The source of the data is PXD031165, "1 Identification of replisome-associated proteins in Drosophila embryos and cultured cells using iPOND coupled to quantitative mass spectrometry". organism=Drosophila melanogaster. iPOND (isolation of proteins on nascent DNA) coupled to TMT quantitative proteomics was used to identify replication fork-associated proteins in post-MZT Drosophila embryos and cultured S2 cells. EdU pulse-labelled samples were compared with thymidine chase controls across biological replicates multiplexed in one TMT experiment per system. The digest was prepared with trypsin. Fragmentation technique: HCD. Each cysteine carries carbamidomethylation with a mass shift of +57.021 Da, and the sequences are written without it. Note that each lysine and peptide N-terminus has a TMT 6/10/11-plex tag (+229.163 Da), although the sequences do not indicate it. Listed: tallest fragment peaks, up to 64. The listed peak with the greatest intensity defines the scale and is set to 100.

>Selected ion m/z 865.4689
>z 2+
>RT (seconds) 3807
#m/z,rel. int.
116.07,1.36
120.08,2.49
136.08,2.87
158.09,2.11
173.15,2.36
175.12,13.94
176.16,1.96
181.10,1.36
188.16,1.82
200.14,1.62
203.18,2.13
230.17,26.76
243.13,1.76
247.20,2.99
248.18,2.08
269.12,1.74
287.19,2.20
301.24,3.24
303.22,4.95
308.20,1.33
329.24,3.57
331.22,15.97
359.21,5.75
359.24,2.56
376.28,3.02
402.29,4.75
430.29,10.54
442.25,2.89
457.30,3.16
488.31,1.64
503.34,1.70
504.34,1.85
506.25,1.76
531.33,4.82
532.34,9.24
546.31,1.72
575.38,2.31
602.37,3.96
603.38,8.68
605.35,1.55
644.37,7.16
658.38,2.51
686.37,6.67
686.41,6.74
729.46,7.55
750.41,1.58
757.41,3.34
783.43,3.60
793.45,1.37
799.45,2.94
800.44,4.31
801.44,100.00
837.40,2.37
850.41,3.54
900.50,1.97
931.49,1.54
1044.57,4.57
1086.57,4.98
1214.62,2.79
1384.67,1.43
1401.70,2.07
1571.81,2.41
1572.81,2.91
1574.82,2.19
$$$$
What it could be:
1) VQNDLTADQVLER (99%)
PTMs: only the fixed ones
Calculated mass: 1728.9209 Da
Explained intensity: 26%
Bond coverage: 8 of 12
Peptide ends: one end was not made by the enzyme
Order not shown by the fragments: N3-D4, A7-D8, V10-E12
Peak assignments:
175.12 y1+
644.37 y5+
931.49 y8+
1044.57 y9+
1401.70 y12+
329.24 b1+
457.30 b2+
686.37 b4+
799.45 b5+
900.50 b6+
1086.57 b8+
1214.62 b9+
158.09 y1-NH3+
1384.67 y12-NH3+
301.24 a1+
658.38 a4+
230.17 cleaved tag